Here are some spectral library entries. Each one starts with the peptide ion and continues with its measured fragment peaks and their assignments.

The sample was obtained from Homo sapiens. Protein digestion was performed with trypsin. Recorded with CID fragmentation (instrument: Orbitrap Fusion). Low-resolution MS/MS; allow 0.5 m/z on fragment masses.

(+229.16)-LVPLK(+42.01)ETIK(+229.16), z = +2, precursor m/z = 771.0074
230.16/4
315.16/3 = a1
343.23/11 = b1
376.19/6 = y1
414.30/4 = a2
442.24/18 = b2
543.13/3
590.36/4 = y3
599.99/2 = y8^2
616.19/6
652.24/3 = b4
678.49/2
690.40/5
701.39/100 = y4-18
712.97/8
717.09/15
719.49/4 = y4
728.16/2
738.94/22
740.57/2
741.80/2
743.83/3
745.88/3
749.71/15
753.04/7
754.96/10
756.48/2
758.64/5
759.52/5
760.69/2
761.82/4
821.25/2
822.79/2
889.54/3 = y5
921.00/2
951.51/3 = b6
1099.79/37 = y7
1101.14/2
1198.81/5 = y8
1383.97/4
Certainty: confident

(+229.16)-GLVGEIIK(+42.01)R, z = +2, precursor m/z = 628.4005
376.32/17
400.27/13 = b2
463.36/9
483.83/12
499.33/14 = b3
503.31/8
508.24/19
548.54/10
556.33/11 = b4
562.16/9
571.35/19 = y4
572.33/19
585.39/13
588.32/10
592.39/21
595.17/20
601.32/16
603.72/16
605.43/8
607.47/100
610.49/48
612.53/18
613.77/16
616.20/29
617.54/13
619.37/23 = parent-18^2
657.38/8 = a5
684.23/14
685.31/25 = b5
710.21/23
757.35/19 = y6
798.32/20 = b6
827.83/8
856.50/15 = y7
911.57/17 = b7
928.64/10
1081.78/12 = b8
1097.70/8
1098.88/16
1101.90/13
Certainty: confident

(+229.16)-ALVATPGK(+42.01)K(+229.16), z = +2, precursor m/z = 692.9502
230.17/16
273.19/8 = a1
301.24/28 = b1
376.23/18 = y1
386.27/10 = a2
413.52/5
414.24/47 = b2
485.29/9 = a3
512.44/5
513.28/65 = b3
514.18/4 = b3 M+1
546.23/9 = y2
583.56/4
584.31/62 = b4
603.34/9 = y3
614.49/4
641.36/15
657.31/9 = a5
660.09/3
661.23/7
667.36/7 = b5-18
670.89/21
683.88/32 = parent-18^2
685.28/53 = b5
699.81/6
700.45/100 = y4
801.41/48 = y5
802.44/4 = y5 M+1
854.53/5 = y6-18
872.47/68 = y6
873.54/5 = y6 M+1
971.62/41 = y7
1009.59/11 = b8
1084.77/20 = y8
1155.82/11
1226.74/6
1227.83/19
1228.89/4
1229.86/12
1230.90/9
Certainty: confident

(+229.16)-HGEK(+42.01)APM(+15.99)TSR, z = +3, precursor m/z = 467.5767
230.46/3
245.28/3
248.24/5
263.14/3
272.31/7
277.36/3
304.34/39 = y5^2
329.16/3
339.73/9 = y6^2
348.30/4
353.32/9 = b4-18^2
362.38/100 = b4^2
367.20/5 = b1
368.24/11
383.98/5
388.89/3
397.84/90 = b5^2
414.69/3
423.33/9
424.80/6 = y7^2
435.91/73
437.41/8
440.20/3
446.18/56 = b6^2
447.34/5
449.39/15
450.97/4
458.59/22
461.59/8
510.26/4 = y4
543.23/8
553.42/6 = b3
570.44/11 = b8^2
589.36/3
607.27/66 = y5
608.35/10 = y5 M+1
678.28/12 = y6
723.32/4 = b4
794.44/17 = b5
795.50/4 = b5 M+1
Certainty: confident